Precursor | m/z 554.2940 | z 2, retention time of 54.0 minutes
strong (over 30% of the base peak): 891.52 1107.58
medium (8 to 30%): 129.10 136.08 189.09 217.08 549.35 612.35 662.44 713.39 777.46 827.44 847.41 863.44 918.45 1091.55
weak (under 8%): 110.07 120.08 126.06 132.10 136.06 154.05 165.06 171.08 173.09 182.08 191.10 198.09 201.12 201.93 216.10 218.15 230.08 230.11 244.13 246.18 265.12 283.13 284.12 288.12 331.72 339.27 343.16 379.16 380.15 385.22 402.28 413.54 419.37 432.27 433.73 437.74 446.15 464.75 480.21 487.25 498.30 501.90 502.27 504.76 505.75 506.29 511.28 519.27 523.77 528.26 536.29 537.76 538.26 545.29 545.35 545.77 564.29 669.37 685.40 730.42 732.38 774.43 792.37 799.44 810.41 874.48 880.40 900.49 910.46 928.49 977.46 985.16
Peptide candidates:
- SENDIFRKV: high, 99%
Molecular formula: C48H78N14O16
Monoisotopic mass: 1106.5720 Da
Error: +1.3 ppm
Intensity explained: 36%
Cleavages seen: 6 of 8
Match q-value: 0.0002
Protein: TPR and ankyrin repeat-containing protein 1 (TRANK1, O15050)
Protein's organism: Homo sapiens
Neutral mass: 1106.573 Da
Order not fixed by the main ion series: S1-E2, K8-V9
Ion assignments:
120.08 → immonium F
189.09 → a2
217.08 → b2
246.18 → y2
331.72 → y5++
343.16 → NDI internal
402.28 → y3
432.27 → FRK internal
437.74 → y7-NH3++
446.15 → b4
545.29 → parent-H2O++
545.35 → IFRK internal
549.35 → y4
662.44 → y5
777.46 → y6
874.48 → y7-NH3
1107.58 → parent

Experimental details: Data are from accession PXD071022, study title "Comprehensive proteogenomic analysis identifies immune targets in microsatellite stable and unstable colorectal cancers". In terms of species, the sample is from Homo sapiens. Note that the peptides were measured with no protease digestion. Acquisition was done on Orbitrap Ascend.